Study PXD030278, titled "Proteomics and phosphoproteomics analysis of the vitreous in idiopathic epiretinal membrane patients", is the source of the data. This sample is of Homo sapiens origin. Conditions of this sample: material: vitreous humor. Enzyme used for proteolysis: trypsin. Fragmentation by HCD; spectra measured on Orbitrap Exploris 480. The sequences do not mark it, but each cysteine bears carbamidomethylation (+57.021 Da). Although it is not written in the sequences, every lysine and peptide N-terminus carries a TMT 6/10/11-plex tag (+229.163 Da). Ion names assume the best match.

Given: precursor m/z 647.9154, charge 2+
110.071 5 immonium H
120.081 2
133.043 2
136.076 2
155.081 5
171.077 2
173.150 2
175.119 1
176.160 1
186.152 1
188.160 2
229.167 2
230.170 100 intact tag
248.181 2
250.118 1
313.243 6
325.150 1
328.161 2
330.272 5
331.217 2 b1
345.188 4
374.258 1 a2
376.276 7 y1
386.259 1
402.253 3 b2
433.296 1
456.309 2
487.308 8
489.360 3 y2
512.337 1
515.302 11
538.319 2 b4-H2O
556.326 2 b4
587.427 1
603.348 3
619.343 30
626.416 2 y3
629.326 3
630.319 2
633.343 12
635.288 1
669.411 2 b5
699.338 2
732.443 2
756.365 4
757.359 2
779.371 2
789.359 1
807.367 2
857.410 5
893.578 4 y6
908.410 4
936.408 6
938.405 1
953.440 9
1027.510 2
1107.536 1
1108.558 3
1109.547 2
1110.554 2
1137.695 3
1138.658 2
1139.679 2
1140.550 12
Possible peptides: {"TAPGLHLK": 0.80}
Neutral mass: 1293.816 Da